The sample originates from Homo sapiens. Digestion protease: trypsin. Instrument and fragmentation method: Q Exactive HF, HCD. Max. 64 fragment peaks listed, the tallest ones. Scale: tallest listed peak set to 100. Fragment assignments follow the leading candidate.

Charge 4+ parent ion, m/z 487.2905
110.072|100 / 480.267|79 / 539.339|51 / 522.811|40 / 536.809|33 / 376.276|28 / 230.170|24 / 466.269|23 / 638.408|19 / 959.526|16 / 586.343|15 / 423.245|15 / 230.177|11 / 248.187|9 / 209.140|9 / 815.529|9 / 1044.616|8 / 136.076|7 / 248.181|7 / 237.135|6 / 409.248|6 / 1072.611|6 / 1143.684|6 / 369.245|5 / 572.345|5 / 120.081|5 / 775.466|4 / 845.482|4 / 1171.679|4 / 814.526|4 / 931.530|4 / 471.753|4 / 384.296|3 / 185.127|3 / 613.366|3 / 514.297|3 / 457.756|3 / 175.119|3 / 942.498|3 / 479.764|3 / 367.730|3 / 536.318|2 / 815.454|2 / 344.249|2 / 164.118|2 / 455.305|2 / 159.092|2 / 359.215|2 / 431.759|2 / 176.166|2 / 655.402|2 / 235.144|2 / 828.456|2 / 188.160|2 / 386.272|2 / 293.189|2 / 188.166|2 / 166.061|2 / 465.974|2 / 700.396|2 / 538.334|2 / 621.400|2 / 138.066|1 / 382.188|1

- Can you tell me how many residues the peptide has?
  It has 12 residues.

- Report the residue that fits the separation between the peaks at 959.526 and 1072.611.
  The spacing comes out at 113.085. That corresponds to leucine or isoleucine (L/I), residue mass 113.084.

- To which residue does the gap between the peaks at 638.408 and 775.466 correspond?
  A gap of 137.058 fits histidine (H), residue mass 137.059.

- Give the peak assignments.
  376.276: y1 +K[+229.1629], 539.339: y2 +Y, 638.408: y3 +V, 775.466: y4 +H, 386.272: b1 +[+229.1629]-R, 359.215: b4^2 +PFS, 845.482: b5 +Q, 423.245: b5^2, 959.526: b6 +N, 480.267: b6^2, 1072.611: b7 +L, 536.809: b7^2, 1171.679: b8 +V, 586.343: b8^2, 613.366: b3-NH3, 700.396: b4-NH3, 828.456: b5-NH3, 942.498: b6-NH3, 471.753: b6-NH3^2, 931.530: a6, 1044.616: a7, 1143.684: a8, 209.140: VH-CO internal, 237.135: VH internal, 110.072: imm H, 120.081: imm F, 136.076: imm Y, 230.170: cleaved tag

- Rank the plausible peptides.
  [+229.1629]-RPFSQNLVHVYK[+229.1629], probability 99%

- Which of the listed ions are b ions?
  b1, b4, b5, b6, b7 and b8.

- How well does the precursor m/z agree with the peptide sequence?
  Since the calculated m/z is 487.2899, the error works out to +1.3 ppm.

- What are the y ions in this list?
  y1, y2, y3 and y4.